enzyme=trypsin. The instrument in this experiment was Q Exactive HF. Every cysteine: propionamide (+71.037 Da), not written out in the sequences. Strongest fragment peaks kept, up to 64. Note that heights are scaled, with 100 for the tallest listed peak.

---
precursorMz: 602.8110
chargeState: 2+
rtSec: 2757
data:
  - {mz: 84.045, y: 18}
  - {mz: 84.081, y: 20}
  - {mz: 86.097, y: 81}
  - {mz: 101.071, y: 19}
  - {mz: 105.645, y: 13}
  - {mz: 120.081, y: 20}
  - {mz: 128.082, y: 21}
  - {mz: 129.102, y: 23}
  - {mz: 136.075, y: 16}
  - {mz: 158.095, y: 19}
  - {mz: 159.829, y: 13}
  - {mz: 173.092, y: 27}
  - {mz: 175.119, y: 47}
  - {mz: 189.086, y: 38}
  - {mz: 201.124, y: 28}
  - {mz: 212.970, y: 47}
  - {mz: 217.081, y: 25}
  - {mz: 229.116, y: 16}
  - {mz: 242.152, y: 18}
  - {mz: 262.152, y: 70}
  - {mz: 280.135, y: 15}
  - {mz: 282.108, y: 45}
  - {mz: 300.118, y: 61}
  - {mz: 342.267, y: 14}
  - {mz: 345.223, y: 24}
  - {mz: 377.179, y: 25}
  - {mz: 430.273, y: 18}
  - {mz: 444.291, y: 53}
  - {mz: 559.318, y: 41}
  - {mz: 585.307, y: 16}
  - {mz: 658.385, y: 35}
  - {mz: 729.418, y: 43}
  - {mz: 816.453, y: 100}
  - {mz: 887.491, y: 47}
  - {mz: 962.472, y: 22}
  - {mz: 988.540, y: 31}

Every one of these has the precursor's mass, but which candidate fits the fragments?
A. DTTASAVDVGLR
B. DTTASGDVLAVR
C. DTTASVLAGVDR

Answer: A (DTTASAVDVGLR). Tally of matched b and y ions: 10 for A, 7 for B and 6 for C.

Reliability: 99%
Labelled peaks: y1 175.119, y3 345.223, y4 444.291, y5 559.318, y6 658.385, y7 729.418, y8 816.453, y9 887.491, y10 988.540, b2 217.081, b3-H2O 300.118, a2 189.086, int TA 173.092, imm. L/I 86.097